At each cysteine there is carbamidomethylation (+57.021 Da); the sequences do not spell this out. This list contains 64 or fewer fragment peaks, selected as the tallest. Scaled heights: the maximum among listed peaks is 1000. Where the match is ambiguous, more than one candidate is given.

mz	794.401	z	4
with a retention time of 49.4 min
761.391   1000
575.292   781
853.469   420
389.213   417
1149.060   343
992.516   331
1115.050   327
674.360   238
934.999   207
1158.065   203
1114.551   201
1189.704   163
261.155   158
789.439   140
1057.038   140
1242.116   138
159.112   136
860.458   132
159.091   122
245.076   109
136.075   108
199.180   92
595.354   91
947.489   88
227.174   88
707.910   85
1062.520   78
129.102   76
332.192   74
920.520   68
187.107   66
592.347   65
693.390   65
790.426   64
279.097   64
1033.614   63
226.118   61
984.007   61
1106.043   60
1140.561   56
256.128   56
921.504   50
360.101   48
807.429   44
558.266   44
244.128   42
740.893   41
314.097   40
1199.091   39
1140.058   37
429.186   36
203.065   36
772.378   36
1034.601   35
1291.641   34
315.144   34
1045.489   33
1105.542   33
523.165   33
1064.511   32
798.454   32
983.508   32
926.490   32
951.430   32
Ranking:
1. LLLN(deam)HTNILRPQYQYDEDSVSVWGANK	95%
Elemental formula: C142H216N38O45
Cleavages seen: 20 of 26
Organism: Homo sapiens
Neutral mass: 3173.575 Da
Labelled peaks: 129.10 = y1-H2O, 136.08 = immonium Y, 159.09 = immonium W, 159.11 = int. SV-CO, 187.11 = int. SV, 199.18 = a2, 203.07 = int. DS, 226.12 = int. PQ, 227.17 = b2, 244.13 = y2-NH3, 245.08 = int. DE, 261.16 = y2, 279.10 = int. YD, 315.14 = int. WGA, 332.19 = y3, 360.10 = int. DED, 389.21 = y4, 429.19 = int. WGAN, 523.17 = int. YDED, 558.27 = y5-NH3, 575.29 = y5, 592.35 = b5, 595.35 = b10^2, 674.36 = y6, 693.39 = b6, 707.91 = b12^2, 761.39 = y7, 772.38 = b19^3, 789.44 = b13^2, 807.43 = b7, 853.47 = b14^2, 860.46 = y8, 920.52 = b8, 926.49 = b15-NH3^2, 935.00 = b15^2, 947.49 = y9, 983.51 = b16-H2O^2, 984.01 = b16-NH3^2, 992.52 = b16^2, 1045.49 = y10-NH3, 1057.04 = b17^2, 1062.52 = y10, 1105.54 = b18-H2O^2, 1106.04 = b18-NH3^2, 1114.55 = b18^2, 1115.05 = b18^2 M+1, 1149.06 = b19-H2O^2, 1158.07 = b19^2, 1189.70 = b10, 1199.09 = b20-NH3^2, 1242.12 = b21-H2O^2, 1291.64 = b22-H2O^2

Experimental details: The sample is from Homo sapiens. The protease used was trypsin. MS/MS fragmentation: HCD.